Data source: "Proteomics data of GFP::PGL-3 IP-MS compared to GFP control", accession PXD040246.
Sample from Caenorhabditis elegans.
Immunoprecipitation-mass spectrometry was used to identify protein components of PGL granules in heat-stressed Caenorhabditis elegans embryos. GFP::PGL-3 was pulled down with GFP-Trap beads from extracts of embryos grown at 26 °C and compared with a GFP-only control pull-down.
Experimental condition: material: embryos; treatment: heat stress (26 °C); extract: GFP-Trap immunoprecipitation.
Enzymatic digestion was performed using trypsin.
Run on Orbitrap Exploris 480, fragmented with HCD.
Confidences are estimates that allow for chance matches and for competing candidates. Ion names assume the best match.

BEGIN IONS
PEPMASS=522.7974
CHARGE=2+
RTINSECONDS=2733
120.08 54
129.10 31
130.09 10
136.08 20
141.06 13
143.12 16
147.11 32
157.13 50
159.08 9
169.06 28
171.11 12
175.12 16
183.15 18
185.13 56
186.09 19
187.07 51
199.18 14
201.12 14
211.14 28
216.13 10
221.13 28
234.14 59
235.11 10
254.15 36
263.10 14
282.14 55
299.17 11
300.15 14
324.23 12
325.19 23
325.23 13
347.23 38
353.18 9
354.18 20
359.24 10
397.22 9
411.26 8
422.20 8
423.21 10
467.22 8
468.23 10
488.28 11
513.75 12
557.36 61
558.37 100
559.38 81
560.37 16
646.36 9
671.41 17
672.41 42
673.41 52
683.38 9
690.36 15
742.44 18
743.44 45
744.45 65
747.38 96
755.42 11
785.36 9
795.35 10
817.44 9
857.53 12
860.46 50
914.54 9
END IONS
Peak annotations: a2 (157.13), y1 (175.12), b2 (185.13), y3 (359.24), y4 (488.28), y6 (690.36), y7 (747.38), y8 (860.46)
Ranking:
1. ALLGMAEALR (confidence 0.99)
Modifications: none
Formula: C45H81N13O13S
Calculated monoisotopic mass: 1043.5798 Da
Precursor mass error: +0.5 ppm
Matched intensity: 18%
Bonds covered: 6 of 9
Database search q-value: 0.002
From protein: Maternal uncoordinated protein 2 (mau-2, O17581)
Residues: 9-18
Protein's organism: Caenorhabditis elegans
Neutral mass: 1043.580 Da
Residues whose order the peaks leave open: A1-L2, M5-A6, A8-L9